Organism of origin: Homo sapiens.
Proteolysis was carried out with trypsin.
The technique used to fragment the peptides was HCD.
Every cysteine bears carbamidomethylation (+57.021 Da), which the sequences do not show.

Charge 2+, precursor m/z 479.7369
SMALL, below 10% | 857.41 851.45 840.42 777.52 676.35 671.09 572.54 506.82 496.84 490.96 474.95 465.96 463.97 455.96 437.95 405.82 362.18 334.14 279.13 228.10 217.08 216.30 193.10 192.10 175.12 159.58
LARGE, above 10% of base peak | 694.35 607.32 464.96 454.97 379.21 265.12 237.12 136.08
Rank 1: TYSQ[Deamidated]VGFR (high)
Chemical formula: C43H63N11O14; Share of listed intensity explained: 74%; Backbone bonds with an ion: 5 of 7; Source protein: Mitochondrial ornithine transporter 1 (SLC25A15, Q9Y619); Residues: 54-61; Order not fixed by the main ion series: Q4-V5, G6-F7
Matched peaks:
175.12 → y1
379.21 → y3
607.32 → y5
694.35 → y6
857.41 → y7
265.12 → b2
362.18 → y3-17
676.35 → y6-18
334.14 → b3-18
237.12 → a2
217.08 → SQ[Deamidated] internal
136.08 → imm. Y